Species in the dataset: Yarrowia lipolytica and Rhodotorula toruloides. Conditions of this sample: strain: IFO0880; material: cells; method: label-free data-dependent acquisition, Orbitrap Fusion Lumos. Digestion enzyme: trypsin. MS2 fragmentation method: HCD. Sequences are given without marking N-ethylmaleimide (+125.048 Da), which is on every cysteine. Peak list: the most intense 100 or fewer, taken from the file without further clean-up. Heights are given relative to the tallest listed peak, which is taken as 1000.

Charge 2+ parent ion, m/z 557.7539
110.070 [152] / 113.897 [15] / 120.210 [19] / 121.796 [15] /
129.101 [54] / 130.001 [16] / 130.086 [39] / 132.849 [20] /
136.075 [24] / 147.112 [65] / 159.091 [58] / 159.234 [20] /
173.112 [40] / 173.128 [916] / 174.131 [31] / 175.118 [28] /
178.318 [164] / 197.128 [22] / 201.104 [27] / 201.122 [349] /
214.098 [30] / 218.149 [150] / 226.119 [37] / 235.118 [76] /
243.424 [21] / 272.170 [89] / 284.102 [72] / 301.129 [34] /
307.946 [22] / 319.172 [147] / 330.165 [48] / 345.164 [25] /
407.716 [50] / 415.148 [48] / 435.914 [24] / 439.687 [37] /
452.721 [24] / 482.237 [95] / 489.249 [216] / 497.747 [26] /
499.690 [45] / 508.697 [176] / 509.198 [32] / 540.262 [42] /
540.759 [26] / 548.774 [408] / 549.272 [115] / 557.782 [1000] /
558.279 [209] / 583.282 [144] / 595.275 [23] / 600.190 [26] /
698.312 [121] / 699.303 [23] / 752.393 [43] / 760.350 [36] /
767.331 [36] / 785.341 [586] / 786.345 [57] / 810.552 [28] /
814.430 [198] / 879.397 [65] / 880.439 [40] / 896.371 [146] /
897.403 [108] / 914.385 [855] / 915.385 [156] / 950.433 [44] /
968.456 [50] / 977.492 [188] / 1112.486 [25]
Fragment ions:
136.075  imm(Y)
173.128  a(2)
174.131  a(2) iso1
175.118  y(1)
201.122  b(2)
319.172  y(3)
330.165  b(3)
482.237  y(4)
583.282  y(5)
698.312  y(6)
767.331  y(7)-H2O
785.341  y(7)
786.345  y(7) iso1
896.371  y(8)-H2O
914.385  y(8)
915.385  y(8) iso1
Leading candidate: SLESDTYGSR (0.99)
PTMs: none | Intensity explained: 45% | Cleavages seen: 7 of 9 | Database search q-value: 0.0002 | Protein match: BY PROTMAP: gi|342319404|gb|EGU11353.1| RNA polymerase-associated protein LEO1 [Rhodotorula glutinis ATCC 204091] (FGENESH: predicted gene_1.408, A0A0K3C793) | Protein's organism: Rhodotorula toruloides | Neutral mass: 1113.493 Da | Cleavage: one end was not made by the enzyme